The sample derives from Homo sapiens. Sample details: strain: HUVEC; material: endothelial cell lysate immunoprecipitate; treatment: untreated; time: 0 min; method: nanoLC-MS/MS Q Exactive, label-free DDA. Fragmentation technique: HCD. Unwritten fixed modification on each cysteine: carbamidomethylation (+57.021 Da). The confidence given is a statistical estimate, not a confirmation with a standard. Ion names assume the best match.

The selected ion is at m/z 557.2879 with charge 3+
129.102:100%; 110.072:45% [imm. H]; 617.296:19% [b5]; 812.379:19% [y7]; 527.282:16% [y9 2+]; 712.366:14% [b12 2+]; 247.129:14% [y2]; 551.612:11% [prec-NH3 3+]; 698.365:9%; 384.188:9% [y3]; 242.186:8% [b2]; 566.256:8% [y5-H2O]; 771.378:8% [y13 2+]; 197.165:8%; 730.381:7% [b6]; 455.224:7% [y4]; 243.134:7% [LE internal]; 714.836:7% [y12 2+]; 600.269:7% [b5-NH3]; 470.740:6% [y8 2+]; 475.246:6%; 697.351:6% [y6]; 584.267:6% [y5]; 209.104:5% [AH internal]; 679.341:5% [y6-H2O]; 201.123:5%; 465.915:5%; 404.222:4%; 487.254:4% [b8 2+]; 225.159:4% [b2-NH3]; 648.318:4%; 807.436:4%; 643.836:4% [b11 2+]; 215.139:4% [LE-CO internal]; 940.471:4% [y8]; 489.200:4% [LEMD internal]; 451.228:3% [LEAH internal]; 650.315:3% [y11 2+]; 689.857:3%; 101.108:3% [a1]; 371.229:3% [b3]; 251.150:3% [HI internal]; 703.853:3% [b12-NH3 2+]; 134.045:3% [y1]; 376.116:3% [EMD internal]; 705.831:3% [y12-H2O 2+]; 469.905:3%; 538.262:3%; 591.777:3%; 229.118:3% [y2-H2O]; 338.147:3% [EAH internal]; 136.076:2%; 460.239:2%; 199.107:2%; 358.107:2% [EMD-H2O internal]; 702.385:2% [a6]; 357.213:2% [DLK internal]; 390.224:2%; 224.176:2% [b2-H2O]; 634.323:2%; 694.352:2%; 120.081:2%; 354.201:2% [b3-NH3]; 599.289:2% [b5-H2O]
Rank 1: KLEMDLKDLEAHID, probability 0.99
Chemical formula: C72H120N18O25S
Precursor error: +1.6 ppm
Intensity explained: 64%
Cleavages seen: 12 of 13
Precursor neutral mass: 1668.842 Da
Stretches of unproven order: M4-D5